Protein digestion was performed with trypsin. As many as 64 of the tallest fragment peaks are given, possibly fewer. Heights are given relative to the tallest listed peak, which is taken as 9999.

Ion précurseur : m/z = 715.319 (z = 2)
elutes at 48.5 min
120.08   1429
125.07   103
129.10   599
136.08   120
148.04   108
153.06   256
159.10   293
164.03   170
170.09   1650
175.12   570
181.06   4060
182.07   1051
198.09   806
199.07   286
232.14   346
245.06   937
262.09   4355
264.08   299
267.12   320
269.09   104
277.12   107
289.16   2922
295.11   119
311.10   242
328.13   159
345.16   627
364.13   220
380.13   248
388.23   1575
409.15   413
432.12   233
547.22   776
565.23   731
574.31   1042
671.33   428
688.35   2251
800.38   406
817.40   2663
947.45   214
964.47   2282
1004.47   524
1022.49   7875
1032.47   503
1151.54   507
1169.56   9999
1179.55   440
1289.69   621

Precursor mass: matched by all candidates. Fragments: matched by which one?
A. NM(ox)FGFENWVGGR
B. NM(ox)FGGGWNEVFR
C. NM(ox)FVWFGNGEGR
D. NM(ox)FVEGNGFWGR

The peptide is NM(ox)FGFENWVGGR (A). Per candidate, the matched b and y ions number 10 for A, 4 for B, 4 for C and 4 for D.

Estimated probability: 99%
Peak annotations: 262.09 b2 | 289.16 y3 | 817.40 y7 | 964.47 y8 | 688.35 y6 | 388.23 y4 | 120.08 immonium F | 574.31 y5 | 245.06 b2-NH3 | 198.09 b2-CH4SO | 345.16 b3-CH4SO | 175.12 y1 | 1151.54 y10-NH3 | 671.33 y6-NH3 | 409.15 b3 | 232.14 y2 | 267.12 internal M(ox)F-CO | 295.11 internal M(ox)F | 277.12 internal FE